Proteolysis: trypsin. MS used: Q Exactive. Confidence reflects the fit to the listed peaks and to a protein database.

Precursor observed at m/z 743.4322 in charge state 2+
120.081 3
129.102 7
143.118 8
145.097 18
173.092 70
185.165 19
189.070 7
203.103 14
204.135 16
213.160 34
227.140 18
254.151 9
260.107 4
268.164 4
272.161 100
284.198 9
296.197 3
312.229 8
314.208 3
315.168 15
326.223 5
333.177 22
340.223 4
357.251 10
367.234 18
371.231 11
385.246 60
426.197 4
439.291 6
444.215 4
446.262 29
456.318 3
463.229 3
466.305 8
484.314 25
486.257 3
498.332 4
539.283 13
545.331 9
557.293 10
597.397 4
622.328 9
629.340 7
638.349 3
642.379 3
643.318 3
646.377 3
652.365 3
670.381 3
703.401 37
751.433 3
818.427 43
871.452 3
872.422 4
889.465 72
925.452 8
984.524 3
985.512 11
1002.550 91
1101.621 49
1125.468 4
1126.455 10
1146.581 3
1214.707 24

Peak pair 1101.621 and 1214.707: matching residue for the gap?
A difference of 113.086 is observed; it matches leucine or isoleucine (L/I), residue mass 113.084.

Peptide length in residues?
Peptide length = 15 residues.

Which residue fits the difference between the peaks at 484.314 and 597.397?
Gap 113.083: leucine or isoleucine (L/I), residue mass 113.084.

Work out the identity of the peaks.
y1-18 129.10
a2 145.10
b2 173.09
VL-28 internal 185.17
y2 204.14
VL internal 213.16
b3-18 254.15
b3 272.16
AVL internal 284.20
TVI-18 internal 296.20
VLV internal 312.23
TVI internal 314.21
y3-18 315.17
y3 333.18
a4 357.25
b4-18 367.23
GTVI internal 371.23
b4 385.25
y4 446.26
a5 456.32
b5-18 466.31
b5 484.31
y5 545.33
b6 597.40
y6 646.38
y7 703.40
y8 818.43
y9-18 871.45
y9 889.47
y10 1002.55
y11 1101.62
y12 1214.71

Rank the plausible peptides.
TAVLVLADGTVIEGK, 0.99